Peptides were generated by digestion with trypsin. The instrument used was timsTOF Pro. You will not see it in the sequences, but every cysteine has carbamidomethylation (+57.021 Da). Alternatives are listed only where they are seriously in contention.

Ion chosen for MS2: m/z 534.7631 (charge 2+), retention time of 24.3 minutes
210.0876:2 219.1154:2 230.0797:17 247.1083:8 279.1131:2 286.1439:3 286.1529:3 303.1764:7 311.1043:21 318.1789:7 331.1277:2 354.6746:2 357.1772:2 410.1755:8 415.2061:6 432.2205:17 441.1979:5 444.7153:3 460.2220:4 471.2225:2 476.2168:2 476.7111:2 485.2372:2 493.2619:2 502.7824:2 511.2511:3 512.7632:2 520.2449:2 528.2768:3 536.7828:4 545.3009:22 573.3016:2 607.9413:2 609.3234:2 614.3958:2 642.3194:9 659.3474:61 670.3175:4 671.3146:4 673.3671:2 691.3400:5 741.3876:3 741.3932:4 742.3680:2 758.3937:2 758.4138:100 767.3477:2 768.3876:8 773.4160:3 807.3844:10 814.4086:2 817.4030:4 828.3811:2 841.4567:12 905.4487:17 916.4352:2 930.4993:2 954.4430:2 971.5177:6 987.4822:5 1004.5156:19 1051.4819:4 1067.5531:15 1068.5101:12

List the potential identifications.
YM(ox)VNLEQR - 99%

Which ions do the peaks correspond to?
303.18 [y2]; 432.22 [y3]; 545.30 [y4]; 659.35 [y5]; 758.41 [y6]; 905.45 [y7]; 311.10 [b2]; 410.18 [b3]; 286.15 [y2-NH3]; 528.28 [y4-NH3]; 642.32 [y5-NH3]; 741.39 [y6-NH3]; 841.46 [y7-CH4SO]; 444.72 [y7-NH3^2+]; 247.11 [b2-CH4SO]; 573.30 [b5-CH4SO]; 1068.51 [precursor]; 357.18 [int NLE]; 485.24 [int NLEQ]

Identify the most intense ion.
m/z 758.4138 corresponds to y6, i.e. the last 6 residues (VNLEQR), charge 1+.

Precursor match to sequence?
From the calculated m/z, 534.7608, an error of +4.4 ppm follows.

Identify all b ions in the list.
b2 and b3.